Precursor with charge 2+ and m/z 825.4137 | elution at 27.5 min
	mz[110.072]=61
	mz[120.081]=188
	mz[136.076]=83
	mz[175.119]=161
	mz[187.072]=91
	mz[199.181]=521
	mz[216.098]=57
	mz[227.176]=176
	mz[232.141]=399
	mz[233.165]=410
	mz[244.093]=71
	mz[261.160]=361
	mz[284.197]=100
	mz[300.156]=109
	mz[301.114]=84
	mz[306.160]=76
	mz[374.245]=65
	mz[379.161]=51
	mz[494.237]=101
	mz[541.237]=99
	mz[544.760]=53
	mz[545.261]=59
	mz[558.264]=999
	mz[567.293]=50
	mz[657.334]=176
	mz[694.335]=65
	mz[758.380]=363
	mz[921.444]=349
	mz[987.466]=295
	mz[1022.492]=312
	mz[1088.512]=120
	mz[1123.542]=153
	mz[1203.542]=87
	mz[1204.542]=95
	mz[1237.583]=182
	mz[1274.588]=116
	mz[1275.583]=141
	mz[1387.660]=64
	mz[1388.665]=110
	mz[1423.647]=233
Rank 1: LIGENTTYTVPNDGR 0.99
Calculated monoisotopic mass: 1648.8057 Da | Mass error: +4.4 ppm | Cleavages seen: 11 of 14 | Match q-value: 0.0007 | Residues whose order the peaks leave open: P11-D13
Peaks accounted for: 136.08 -> Y immonium, 175.12 -> y1, 187.07 -> internal-GE, 199.18 -> a2, 216.10 -> internal-NT, 227.18 -> b2, 232.14 -> y2, 244.09 -> internal-EN, 284.20 -> b3, 300.16 -> internal-IGE, 301.11 -> internal-GEN, 541.24 -> y5-NH3, 558.26 -> y5, 657.33 -> y6, 758.38 -> y7, 921.44 -> y8, 1022.49 -> y9, 1123.54 -> y10, 1237.58 -> y11, 1423.65 -> y13

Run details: Digestion was done with trypsin. Note that the instrument was Q Exactive.